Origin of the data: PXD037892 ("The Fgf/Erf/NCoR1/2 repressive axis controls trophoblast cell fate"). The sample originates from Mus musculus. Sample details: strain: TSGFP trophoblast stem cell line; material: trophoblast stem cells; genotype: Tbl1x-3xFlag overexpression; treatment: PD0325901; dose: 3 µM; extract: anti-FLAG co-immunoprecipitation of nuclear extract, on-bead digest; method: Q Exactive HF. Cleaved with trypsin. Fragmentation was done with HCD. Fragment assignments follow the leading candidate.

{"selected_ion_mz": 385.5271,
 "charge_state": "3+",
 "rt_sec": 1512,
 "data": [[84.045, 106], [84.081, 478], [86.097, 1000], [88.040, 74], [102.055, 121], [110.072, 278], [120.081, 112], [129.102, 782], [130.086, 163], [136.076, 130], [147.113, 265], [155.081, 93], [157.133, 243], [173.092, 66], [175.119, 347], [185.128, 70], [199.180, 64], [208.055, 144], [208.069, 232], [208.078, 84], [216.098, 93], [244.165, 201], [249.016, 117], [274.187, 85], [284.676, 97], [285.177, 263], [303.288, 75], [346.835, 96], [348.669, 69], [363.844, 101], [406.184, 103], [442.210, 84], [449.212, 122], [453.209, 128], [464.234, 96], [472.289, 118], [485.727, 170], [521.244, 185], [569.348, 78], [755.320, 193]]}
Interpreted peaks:
y1+ 147.113
y7+ 755.320
y8++ 442.210
y9++ 485.727
y10++ 521.244
b2+ 185.128
y1-H2O+ 129.102
y1-NH3+ 130.086
a2+ 157.133
a3+ 244.165
immonium K-NH3 84.081
immonium L/I 86.097
immonium D 88.040
immonium F 120.081
Peptide: LASKDDGSSFK, 99%
Error: -1.8 ppm; Intensity explained: 55%; Bonds covered: 5 of 10; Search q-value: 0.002; Measured neutral mass: 1153.559 Da; Stretches of unproven order: D5-F10